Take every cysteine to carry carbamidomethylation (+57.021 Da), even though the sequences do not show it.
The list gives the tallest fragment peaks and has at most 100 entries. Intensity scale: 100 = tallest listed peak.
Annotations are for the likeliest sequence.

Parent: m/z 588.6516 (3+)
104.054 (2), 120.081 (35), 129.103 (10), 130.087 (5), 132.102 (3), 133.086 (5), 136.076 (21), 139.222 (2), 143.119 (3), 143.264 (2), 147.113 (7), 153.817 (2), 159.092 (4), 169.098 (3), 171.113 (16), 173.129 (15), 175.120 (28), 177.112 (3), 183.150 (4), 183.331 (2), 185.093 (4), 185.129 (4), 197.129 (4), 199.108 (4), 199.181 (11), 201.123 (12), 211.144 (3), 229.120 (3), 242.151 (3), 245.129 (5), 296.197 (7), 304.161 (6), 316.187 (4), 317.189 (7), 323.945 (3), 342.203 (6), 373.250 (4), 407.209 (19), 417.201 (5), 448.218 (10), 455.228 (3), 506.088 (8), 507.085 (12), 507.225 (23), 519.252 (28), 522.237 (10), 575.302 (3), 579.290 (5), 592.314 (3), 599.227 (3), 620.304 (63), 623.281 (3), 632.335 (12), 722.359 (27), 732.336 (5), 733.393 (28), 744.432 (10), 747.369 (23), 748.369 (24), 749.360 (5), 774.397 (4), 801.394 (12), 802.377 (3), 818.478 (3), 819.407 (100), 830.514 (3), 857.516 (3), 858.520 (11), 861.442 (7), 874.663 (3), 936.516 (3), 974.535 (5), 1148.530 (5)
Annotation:
- Imm-M, 104.054
- Imm-F, 120.081
- int. PT-CO, 171.113
- int. TV-CO, 173.129
- y1+, 175.120
- a2+, 183.150
- int. VP, 197.129
- int. PT, 199.108
- int. TV, 201.123
- b2+, 211.144
- int. DI, 229.120
- int. PF, 245.129
- int. DIL, 342.203
- y3+, 407.209
- int. TVDT, 417.201
- int. PFFD, 507.225
- y4+, 522.237
- a5+, 592.314
- b5+, 620.304
- y6+, 722.359
- b6+, 733.393
- y7-H2O+, 801.394
- y7-NH3+, 802.377
- y7+, 819.407
Best candidate: IPFFDILVPTVDTMR [high, 99%]
Elemental formula: C83H130N18O22S; Calculated mass: 1762.9328 Da; Precursor error: +0.1 ppm; Backbone bonds with an ion: 8 of 14; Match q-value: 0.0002; Taxon: Trypanosoma brucei; Neutral mass: 1762.933 Da; Order taken from the database: I1-P2, F3-D5, L7-V8, T10-V11, T13-M14

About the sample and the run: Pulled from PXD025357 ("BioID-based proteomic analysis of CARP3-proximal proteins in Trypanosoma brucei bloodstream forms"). Taxon: Trypanosoma brucei. Sample conditions: material: cells; time: bloodstream form. Proteolysis: trypsin. Mass spectrometer: Q Exactive. Processing: isotope clusters collapsed and converted to charge 1; other peaks left as measured.